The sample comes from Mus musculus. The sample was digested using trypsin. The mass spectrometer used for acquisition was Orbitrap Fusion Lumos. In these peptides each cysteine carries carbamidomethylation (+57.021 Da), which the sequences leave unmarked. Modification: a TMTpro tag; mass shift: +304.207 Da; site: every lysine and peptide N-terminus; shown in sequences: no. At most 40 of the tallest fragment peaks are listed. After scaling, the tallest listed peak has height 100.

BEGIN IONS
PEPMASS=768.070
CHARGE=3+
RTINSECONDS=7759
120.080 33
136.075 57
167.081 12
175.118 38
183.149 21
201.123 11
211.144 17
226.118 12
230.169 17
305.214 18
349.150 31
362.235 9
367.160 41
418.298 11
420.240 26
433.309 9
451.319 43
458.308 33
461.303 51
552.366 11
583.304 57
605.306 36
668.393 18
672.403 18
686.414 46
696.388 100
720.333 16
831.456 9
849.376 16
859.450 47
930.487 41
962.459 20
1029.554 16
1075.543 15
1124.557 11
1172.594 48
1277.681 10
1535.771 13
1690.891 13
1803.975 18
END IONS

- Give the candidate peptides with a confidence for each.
  DYIYAVTPLLEDALMDR
Probability correct: 99%

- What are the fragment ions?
  136.075 imm(Y), 175.118 y1, 183.149 int PL-28, 201.123 int VT, 211.144 int PL, 305.214 intact tag, 420.240 b1, 583.304 b2, 605.306 y5, 668.393 a3, 696.388 b3, 720.333 y6, 831.456 a4, 849.376 y7, 859.450 b4, 930.487 b5, 962.459 y8, 1029.554 b6, 1075.543 y9, 1172.594 y10

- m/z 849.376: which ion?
  At m/z 849.376: y7, corresponding to the last 7 residues (EDALMDR), charge 1+.

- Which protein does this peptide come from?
  Splicing factor 3B subunit 1 (Sf3b1, Q99NB9), residues 1164 to 1180.

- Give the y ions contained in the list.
  y1, y5, y6, y7, y8, y9 and y10.